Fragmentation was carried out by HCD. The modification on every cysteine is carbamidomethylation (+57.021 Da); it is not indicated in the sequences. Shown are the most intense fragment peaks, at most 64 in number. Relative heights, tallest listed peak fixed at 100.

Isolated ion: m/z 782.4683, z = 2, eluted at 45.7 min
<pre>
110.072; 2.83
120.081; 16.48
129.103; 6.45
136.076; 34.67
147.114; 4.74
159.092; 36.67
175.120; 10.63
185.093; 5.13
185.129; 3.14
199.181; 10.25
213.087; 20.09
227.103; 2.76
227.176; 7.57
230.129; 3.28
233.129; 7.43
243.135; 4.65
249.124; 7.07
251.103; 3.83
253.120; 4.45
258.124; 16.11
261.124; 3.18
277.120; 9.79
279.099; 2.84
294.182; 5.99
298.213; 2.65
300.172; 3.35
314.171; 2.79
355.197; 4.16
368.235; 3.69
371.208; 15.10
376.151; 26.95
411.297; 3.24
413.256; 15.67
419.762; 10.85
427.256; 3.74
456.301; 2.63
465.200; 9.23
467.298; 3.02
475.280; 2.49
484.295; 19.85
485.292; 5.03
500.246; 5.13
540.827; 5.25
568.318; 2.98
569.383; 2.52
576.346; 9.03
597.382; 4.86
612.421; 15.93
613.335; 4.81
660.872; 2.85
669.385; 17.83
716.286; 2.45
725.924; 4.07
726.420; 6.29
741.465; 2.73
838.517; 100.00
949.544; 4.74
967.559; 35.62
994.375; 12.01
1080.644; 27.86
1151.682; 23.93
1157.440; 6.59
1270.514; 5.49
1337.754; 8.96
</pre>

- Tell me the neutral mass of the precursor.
  Multiplying (m/z − 1.00728) by 2 gives a neutral mass of 1562.922 Da.

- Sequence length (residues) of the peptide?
  13 residues.

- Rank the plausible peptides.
  LLWALEPEKPLVR
Reliability: secure, 99%
Lower-ranked matches: none found

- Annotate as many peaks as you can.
  159.092 -> Imm-W; 175.120 -> y1; 185.129 -> internal AL; 199.181 -> a2; 227.103 -> internal EP; 227.176 -> b2; 230.129 -> internal WA-28; 243.135 -> internal LE; 258.124 -> internal WA; 300.172 -> internal LW; 314.171 -> internal ALE; 355.197 -> internal PEK; 371.208 -> internal LWA; 413.256 -> b3; 419.762 -> y7^2; 456.301 -> a4; 467.298 -> y4-17; 475.280 -> y8-18^2; 484.295 -> b4; 540.827 -> y9^2; 569.383 -> a5; 576.346 -> y10^2; 597.382 -> b5; 612.421 -> y5; 660.872 -> y11-17^2; 669.385 -> y11^2; 725.924 -> y12^2; 726.420 -> b6; 741.465 -> y6; 838.517 -> y7; 949.544 -> y8-18; 967.559 -> y8; 1080.644 -> y9; 1151.682 -> y10; 1337.754 -> y11

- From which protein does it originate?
  Acyl-coenzyme A thioesterase 1 (ACOT1, Q86TX2), residues 80 to 92 (shared; other genes: 1).

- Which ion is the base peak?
  The peak at m/z 838.517 belongs to y7, i.e. the last 7 residues (PEKPLVR), charge 1+.

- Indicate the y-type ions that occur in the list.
  y1, y5, y6, y7, y8, y9, y10, y11 and y12.